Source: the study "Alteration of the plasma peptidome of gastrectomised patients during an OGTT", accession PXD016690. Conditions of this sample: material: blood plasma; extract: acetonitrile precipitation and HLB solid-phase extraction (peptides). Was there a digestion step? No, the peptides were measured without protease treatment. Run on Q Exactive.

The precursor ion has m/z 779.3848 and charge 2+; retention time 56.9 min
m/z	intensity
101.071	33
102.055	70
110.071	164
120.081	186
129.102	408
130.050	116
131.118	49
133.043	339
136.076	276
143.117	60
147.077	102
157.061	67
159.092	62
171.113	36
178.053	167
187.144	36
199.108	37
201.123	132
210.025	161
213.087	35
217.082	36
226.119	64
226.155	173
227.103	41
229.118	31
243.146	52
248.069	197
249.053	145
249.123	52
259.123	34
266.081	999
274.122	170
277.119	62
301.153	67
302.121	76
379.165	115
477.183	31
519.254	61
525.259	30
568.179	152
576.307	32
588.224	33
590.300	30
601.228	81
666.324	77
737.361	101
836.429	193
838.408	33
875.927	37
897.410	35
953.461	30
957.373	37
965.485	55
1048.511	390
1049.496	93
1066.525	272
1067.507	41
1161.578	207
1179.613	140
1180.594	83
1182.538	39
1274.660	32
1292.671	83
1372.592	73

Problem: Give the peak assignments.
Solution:
- 266.081: y2 +C[Carbamidomethyl]S
- 379.165: y3 +I
- 277.119: b2 +FE
- 519.254: b4 +NK
- 666.324: b5 +F
- 737.361: b6 +A
- 836.429: b7 +V
- 965.485: b8 +E
- 1066.525: b9 +T
- 1179.613: b10 +L
- 590.300: b10++
- 1292.671: b11 +I
- 248.069: y2-H2O
- 1048.511: b9-H2O
- 1049.496: b9-NH3
- 525.259: b9-NH3++
- 1161.578: b10-H2O
- 1274.660: b11-H2O
- 249.123: a2
- 143.117: internal-AV-CO
- 171.113: internal-AV
- 201.123: internal-VE-CO
- 229.118: internal-VE
- 243.146: internal-NK
- 274.122: internal-IC[Carbamidomethyl]
- 102.055: Imm-E
- 120.081: Imm-F
- 133.043: Imm-C(cam)

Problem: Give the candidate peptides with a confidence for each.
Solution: FENKFAVETLIC[Carbamidomethyl]S - confident, 99%